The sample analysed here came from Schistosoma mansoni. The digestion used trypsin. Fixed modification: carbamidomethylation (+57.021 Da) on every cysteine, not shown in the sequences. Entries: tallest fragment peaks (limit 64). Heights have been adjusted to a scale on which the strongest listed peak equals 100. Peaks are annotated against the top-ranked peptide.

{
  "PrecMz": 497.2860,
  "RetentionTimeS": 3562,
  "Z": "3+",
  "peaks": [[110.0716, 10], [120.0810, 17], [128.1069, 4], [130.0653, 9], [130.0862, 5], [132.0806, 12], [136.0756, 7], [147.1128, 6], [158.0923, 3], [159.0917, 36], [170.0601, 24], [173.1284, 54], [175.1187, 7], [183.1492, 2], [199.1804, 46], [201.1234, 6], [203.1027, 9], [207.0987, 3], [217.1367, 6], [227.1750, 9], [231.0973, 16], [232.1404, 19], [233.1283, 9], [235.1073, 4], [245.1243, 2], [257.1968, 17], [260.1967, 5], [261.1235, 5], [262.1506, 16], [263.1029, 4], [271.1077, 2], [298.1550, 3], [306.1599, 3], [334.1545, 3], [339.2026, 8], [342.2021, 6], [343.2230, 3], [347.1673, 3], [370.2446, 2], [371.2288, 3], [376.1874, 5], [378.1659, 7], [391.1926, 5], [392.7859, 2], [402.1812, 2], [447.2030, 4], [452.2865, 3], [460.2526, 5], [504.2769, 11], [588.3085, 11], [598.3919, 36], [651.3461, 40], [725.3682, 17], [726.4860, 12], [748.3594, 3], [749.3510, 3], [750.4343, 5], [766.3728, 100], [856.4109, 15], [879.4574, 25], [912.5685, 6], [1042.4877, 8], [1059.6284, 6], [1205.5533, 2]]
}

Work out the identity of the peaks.
120.0810 -> imm. F | 130.0862 -> y1-NH3 | 147.1128 -> y1 | 159.0917 -> imm. W | 173.1284 -> a2 | 201.1234 -> b2 | 260.1967 -> y2 | 339.2026 -> int. PIQ | 370.2446 -> y3-H2O | 371.2288 -> y3-NH3 | 378.1659 -> int. TEF | 452.2865 -> int. PIQL | 598.3919 -> y5 | 726.4860 -> y6 | 912.5685 -> y7 | 1059.6284 -> y8

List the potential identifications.
  SLTEFWKPIQLK | high
Likely also present: WPYWMHQLDGR (3+, m/z 496.90): 175.1187 -> y1 | 232.1404 -> y2 | 347.1673 -> y3 | 447.2030 -> b3 | 460.2526 -> y4 | 588.3085 -> y5 | 725.3682 -> y6 | 856.4109 -> y7 | 1042.4877 -> y8 | 1205.5533 -> y9